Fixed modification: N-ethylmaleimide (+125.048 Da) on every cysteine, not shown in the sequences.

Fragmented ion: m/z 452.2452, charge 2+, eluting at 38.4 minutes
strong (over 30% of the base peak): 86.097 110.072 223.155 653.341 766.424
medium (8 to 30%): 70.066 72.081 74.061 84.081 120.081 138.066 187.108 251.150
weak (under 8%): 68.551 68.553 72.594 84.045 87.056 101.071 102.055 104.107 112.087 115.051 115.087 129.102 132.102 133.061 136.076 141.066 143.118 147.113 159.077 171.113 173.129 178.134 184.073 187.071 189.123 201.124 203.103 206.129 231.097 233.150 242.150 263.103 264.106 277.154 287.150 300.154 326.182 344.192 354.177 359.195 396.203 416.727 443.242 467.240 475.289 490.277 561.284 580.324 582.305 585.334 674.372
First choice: HLYFRPA - 98%
Modified residues: none | Chemical formula: C44H62N12O9 | Calculated monoisotopic mass: 902.4763 Da | Precursor error: -0.5 ppm | Matched intensity: 65% | Bonds covered: 5 of 6 | Protein's organism: Caenorhabditis elegans | Measured neutral mass: 902.476 Da | Specificity: one end was not made by the enzyme | Residues whose order the peaks leave open: P6-A7
Peak labels: y2 = 187.108 | y4 = 490.277 | y5 = 653.341 | y6 = 766.424 | b2 = 251.150 | b4 = 561.284 | b5²⁺ = 359.195 | y3-NH3 = 326.182 | b3-H2O = 396.203 | a2 = 223.155 | precursor-H2O²⁺ = 443.242 | internal LY = 277.154 | internal YFR = 467.240 | internal LYFR = 580.324 | immonium P = 70.066 | immonium L/I = 86.097 | immonium H = 110.072 | immonium R-NH3 = 112.087 | immonium F = 120.081 | immonium Y = 136.076

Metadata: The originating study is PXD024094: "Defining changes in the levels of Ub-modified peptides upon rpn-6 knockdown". Source species: Caenorhabditis elegans. The sample: material: whole worms; genotype: wild type; time: day 5 of adulthood; extract: diGly (K-ε-GG) peptide enrichment; treatment: vector RNAi (control). Proteins were proteolysed with trypsin. The spectra come from Q Exactive HF, and fragmentation was by HCD.